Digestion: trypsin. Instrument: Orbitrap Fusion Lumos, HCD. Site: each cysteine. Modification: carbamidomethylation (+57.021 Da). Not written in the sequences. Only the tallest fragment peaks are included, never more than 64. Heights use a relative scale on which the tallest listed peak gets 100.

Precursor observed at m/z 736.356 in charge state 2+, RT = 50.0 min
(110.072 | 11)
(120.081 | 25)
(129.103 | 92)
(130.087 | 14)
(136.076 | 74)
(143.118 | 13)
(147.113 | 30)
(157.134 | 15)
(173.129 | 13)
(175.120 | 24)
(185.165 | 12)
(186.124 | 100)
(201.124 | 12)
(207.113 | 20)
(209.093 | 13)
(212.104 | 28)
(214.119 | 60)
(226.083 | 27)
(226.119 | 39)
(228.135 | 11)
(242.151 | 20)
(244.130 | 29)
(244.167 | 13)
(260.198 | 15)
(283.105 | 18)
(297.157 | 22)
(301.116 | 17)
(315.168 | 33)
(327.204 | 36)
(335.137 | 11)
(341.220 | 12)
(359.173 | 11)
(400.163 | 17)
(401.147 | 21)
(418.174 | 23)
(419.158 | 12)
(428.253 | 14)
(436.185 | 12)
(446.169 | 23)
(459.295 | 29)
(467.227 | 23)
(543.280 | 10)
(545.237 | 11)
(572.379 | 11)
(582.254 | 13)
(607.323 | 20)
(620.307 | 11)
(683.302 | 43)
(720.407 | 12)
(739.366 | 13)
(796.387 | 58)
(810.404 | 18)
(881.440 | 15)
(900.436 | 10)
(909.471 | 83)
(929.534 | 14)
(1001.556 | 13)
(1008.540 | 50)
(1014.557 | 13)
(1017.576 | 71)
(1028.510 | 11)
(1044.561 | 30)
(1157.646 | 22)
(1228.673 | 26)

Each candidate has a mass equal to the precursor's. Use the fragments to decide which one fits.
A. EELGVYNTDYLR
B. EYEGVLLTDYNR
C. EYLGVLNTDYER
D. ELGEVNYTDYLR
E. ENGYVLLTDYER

Option E, ENGYVLLTDYER. The counts of b and y ions that match are 2 for A, 1 for B, 4 for C, 1 for D and 8 for E.

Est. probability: 99%
Ion assignments:
- 175.12: y1
- 467.23: y3
- 582.25: y4
- 683.30: y5
- 796.39: y6
- 909.47: y7
- 1008.54: y8
- 301.12: b3
- 226.08: b2-H2O
- 283.11: b3-H2O
- 446.17: b4-H2O
- 545.24: b5-H2O
- 335.14: int. NGY
- 136.08: Imm-Y